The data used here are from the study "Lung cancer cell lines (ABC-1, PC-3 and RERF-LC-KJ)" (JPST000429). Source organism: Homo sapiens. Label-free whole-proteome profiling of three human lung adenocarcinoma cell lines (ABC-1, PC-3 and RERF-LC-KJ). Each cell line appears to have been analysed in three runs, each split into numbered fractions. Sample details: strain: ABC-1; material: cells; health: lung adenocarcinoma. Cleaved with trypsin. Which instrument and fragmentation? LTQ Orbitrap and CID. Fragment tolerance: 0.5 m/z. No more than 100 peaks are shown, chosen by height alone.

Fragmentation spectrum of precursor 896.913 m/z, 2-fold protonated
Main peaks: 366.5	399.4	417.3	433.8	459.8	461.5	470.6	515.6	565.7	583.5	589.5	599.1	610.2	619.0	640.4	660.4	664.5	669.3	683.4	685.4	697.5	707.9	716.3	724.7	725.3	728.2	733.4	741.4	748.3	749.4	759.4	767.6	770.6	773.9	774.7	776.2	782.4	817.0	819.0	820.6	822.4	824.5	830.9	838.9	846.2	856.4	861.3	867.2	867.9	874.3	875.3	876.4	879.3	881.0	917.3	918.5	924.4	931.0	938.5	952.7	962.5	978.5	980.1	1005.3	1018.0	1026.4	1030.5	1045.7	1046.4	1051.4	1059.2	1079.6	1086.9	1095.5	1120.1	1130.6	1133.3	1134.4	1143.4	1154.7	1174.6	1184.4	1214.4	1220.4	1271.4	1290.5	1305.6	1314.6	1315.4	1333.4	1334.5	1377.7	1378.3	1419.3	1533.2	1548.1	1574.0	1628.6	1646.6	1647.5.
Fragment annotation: 660.4 y6+, 917.3 y8+, 1305.6 y11+, 773.9 y14++, 619.0 b6+, 748.3 b7+, 876.4 b8+, 1005.3 b9+, 1133.3 b10+, 1333.4 b12+, 1646.6 b15+, 1315.4 b12-H2O+, 1628.6 b15-H2O+, 749.4 b7+ M+1, 918.5 y8+ M+1, 1334.5 b12+ M+1, 1647.5 b15+ M+1
Call: DMVAAMEQEQAEEALK
Reliability: 99%
Competing matches: n/a
Calculated mass: 1791.8019 Da
Share of listed intensity explained: 26%
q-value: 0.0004
Source protein: Selenocysteine insertion sequence-binding protein 2-like (SECISBP2L, Q93073)
Position in protein: 820-835
Species: Homo sapiens
Neutral mass: 1791.811 Da